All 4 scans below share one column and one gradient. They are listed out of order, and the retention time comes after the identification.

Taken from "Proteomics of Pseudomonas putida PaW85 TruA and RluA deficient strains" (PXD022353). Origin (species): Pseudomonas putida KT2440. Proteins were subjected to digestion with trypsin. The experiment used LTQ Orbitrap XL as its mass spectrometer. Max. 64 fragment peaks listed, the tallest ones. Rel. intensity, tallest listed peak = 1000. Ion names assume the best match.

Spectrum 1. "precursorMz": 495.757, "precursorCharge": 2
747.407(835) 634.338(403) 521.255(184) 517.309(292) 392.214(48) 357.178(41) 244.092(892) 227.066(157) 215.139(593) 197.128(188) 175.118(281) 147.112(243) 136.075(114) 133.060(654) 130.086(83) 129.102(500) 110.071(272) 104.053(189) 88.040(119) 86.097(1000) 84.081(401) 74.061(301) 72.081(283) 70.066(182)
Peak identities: 147.112 -> y1; 392.214 -> y4; 521.255 -> y5; 634.338 -> y6; 244.092 -> b2; 357.178 -> b3; 129.102 -> y1-H2O; 130.086 -> y1-NH3; 227.066 -> b2-NH3; 88.040 -> a1; 84.081 -> K-NH3 immonium; 86.097 -> L/I immonium
Best match: DQLLESASK, probability 99%
Retention time: 62.2 min

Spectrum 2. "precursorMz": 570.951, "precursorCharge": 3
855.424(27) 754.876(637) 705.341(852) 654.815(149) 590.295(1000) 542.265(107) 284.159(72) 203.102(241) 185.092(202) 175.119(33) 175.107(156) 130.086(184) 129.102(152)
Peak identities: 175.119 -> y1; 542.265 -> y4; 590.295 -> y10++; 654.815 -> y11++; 705.341 -> y12++; 754.876 -> y13++; 203.102 -> b2; 185.092 -> b2-H2O; 284.159 -> b3-H2O; 175.107 -> a2
Best match: TTVTEPAPTRDHTER, probability 90%
Retention time: 35.1 min

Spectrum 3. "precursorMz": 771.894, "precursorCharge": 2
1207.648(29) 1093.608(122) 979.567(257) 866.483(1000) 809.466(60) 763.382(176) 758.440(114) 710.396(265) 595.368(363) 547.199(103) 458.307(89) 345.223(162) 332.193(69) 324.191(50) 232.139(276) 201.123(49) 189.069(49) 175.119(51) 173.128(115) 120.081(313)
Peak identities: 175.119 -> y1; 232.139 -> y2; 345.223 -> y3; 458.307 -> y4; 595.368 -> y5; 710.396 -> y6; 809.466 -> y7; 866.483 -> y8; 979.567 -> y9; 1093.608 -> y10; 1207.648 -> y11; 189.069 -> b2; 547.199 -> b5-NH3; 763.382 -> p-NH3++; 120.081 -> F immonium
Best match: MGFNNLGVDHLLGR, probability 99%
Retention time: 173.1 min

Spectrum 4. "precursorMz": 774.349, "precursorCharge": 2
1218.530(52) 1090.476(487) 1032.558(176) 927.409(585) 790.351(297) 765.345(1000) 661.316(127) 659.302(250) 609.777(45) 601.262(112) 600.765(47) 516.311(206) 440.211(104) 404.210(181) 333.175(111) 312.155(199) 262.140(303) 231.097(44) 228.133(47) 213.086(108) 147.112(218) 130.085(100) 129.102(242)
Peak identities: 147.112 -> y1; 262.140 -> y2; 333.175 -> y3; 404.210 -> y4; 661.316 -> y7; 790.351 -> y8; 927.409 -> y9; 1090.476 -> y10; 1218.530 -> y11; 609.777 -> y11++; 659.302 -> y12++; 231.097 -> b2; 129.102 -> y1-H2O; 130.085 -> y1-NH3; 600.765 -> y11-H2O++; 601.262 -> y11-NH3++; 213.086 -> b2-H2O; 312.155 -> b3-H2O; 440.211 -> b4-H2O; 765.345 -> p-H2O++; 228.133 -> int(VQ)
Best match: ETVQYHEGAEAADK, probability 99%
Retention time: 41.7 min